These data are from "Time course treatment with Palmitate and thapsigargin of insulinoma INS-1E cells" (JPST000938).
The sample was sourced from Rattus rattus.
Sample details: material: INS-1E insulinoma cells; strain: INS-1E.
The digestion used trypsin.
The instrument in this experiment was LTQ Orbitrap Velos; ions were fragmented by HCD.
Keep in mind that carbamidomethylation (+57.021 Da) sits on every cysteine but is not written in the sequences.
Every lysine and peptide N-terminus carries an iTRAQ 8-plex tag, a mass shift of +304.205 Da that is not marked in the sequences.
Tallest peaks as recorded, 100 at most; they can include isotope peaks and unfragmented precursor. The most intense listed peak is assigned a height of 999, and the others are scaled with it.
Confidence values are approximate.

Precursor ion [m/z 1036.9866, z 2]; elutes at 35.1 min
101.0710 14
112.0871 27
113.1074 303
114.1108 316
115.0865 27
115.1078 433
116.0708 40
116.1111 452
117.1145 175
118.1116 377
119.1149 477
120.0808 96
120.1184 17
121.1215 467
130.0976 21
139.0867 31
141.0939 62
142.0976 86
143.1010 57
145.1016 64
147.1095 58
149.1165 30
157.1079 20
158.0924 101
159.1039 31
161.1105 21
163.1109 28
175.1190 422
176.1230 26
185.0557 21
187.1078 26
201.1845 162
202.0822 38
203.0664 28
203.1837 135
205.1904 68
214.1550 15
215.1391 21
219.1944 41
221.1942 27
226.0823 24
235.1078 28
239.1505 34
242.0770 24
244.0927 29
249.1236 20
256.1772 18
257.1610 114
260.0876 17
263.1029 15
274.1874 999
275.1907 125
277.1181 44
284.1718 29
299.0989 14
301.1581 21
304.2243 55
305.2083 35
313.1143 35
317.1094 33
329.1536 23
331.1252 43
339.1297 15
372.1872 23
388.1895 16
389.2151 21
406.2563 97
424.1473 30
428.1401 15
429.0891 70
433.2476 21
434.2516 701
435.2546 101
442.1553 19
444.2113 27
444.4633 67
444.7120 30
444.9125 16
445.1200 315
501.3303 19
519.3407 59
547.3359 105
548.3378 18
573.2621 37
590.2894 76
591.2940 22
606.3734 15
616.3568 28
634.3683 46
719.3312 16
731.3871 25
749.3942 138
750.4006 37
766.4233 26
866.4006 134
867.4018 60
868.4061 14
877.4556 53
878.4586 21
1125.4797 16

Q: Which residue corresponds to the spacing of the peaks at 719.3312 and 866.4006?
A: The spacing of 147.0694 matches phenylalanine (F), whose residue mass is 147.0684.

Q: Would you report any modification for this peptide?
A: No.

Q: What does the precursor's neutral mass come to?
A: Evaluating 2 × (m/z − 1.00728) gives 2071.959 Da.

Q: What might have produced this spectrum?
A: ELSDQAGSDFENSDVR 99%

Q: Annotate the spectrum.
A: 274.1874 y2, 434.2516 b1, 119.1149 reporter ion, 121.1215 reporter ion, 116.1111 reporter ion, 115.1078 reporter ion, 175.1190 y1, 118.1116 reporter ion, 114.1108 reporter ion, 113.1074 reporter ion, 117.1145 reporter ion, 749.3942 b4, 866.4006 y7, 275.1907 y2 M+1, 257.1610 y2-NH3, 547.3359 b2, 158.0924 y1-NH3, 435.2546 b1 M+1, 406.2563 a1, 590.2894 y5, 867.4018 y7 M+1, 519.3407 a2, 877.4556 b5, 634.3683 b3, 277.1181 FE internal, 331.1252 SDQ internal, 202.0822 NS internal, 573.2621 y5-NH3, 750.4006 b4 M+1, 305.2083 tag ion, 313.1143 SDQ-H2O internal, 317.1094 NSD internal, 244.0927 DQ internal, 203.0664 SD internal, 616.3568 b3-H2O, 235.1078 DF-CO internal, 444.2113 LSDQ internal, 112.0871 imm(R-NH3), 176.1230 y1 M+1, 731.3871 b4-H2O, 242.0770 GSD-H2O internal, 372.1872 y3-NH3, 591.2940 y5 M+1, 878.4586 b5 M+1, 389.2151 y3, 185.0557 SD-H2O internal, 157.1079 y1-H2O, 249.1236 FE-CO internal, 548.3378 b2 M+1, 256.1772 y2-H2O, 120.1184 reporter ion, 260.0876 GSD internal, 719.3312 y6, 1125.4797 y10, 606.3734 a3, 263.1029 DF internal, 299.0989 NSD-H2O internal, 101.0710 imm(Q), 868.4061 y7 M+2

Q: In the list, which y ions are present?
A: y1, y2, y3, y5, y6, y7 and y10.

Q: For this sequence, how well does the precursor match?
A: The calculated value is m/z 1036.9873, and the resulting error is -0.7 ppm.

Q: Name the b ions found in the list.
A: b1, b2, b3, b4 and b5.

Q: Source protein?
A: Heat shock 70 kDa protein 12A (Hspa12a, A0A8I6A691, Rattus norvegicus), residues 199 to 214; number of other genes with the same peptide: 1.